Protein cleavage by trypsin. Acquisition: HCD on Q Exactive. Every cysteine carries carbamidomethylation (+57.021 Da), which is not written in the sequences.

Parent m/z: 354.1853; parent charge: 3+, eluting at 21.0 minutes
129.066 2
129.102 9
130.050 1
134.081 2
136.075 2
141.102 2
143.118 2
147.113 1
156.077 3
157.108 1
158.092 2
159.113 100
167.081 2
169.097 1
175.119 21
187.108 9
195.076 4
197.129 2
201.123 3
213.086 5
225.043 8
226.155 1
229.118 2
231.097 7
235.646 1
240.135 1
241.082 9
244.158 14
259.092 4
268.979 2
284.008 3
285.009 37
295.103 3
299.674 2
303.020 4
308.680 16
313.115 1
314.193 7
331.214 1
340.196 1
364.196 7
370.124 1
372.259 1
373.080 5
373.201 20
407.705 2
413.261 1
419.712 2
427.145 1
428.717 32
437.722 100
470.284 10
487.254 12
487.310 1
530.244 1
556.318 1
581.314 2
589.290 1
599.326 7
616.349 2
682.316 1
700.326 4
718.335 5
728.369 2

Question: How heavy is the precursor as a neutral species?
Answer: Applying (m/z − 1.00728) × 3 yields 1059.534 Da.

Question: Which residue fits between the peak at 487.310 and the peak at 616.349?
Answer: It works out to 129.039, which fits glutamate (E) (residue mass 129.043).

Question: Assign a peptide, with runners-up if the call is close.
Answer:
#1 SVEEEGVRR, firm

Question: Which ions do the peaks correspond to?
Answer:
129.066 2 n/a
129.102 9 n/a
130.050 1 n/a
134.081 2 n/a
136.075 2 n/a
141.102 2 n/a
143.118 2 n/a
147.113 1 n/a
156.077 3 n/a
157.108 1 y1-H2O
158.092 2 y1-NH3
159.113 100 a2
167.081 2 n/a
169.097 1 b2-H2O
175.119 21 y1
187.108 9 b2
195.076 4 n/a
197.129 2 n/a
201.123 3 int. VE-CO
213.086 5 n/a
225.043 8 n/a
226.155 1 n/a
229.118 2 int. VE
231.097 7 int. EE-CO
235.646 1 y4-NH3++
240.135 1 n/a
241.082 9 int. EE-H2O
244.158 14 y4++
259.092 4 int. EE
268.979 2 n/a
284.008 3 n/a
285.009 37 n/a
295.103 3 n/a
299.674 2 y5-H2O++
303.020 4 n/a
308.680 16 y5++
313.115 1 n/a
314.193 7 y2-NH3
331.214 1 n/a
340.196 1 n/a
364.196 7 y6-H2O++
370.124 1 n/a
372.259 1 n/a
373.080 5 n/a
373.201 20 y6++
407.705 2 n/a
413.261 1 y3-NH3
419.712 2 n/a
427.145 1 n/a
428.717 32 y7-H2O++
437.722 100 y7++
470.284 10 y4-NH3
487.254 12 y8++
487.310 1 y4
530.244 1 n/a
556.318 1 n/a
581.314 2 n/a
589.290 1 n/a
599.326 7 y5-NH3
616.349 2 y5
682.316 1 n/a
700.326 4 n/a
718.335 5 n/a
728.369 2 y6-NH3

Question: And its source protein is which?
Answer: Cystatin-C (CST3, P01034), residues 43 to 51.

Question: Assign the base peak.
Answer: The ion a2 accounts for m/z 159.113: the first 2 residues (SV), charge 1+, minus CO.

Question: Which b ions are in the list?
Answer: b2.

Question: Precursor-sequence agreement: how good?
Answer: The theoretical m/z is 354.1842, which gives an error of +3.0 ppm.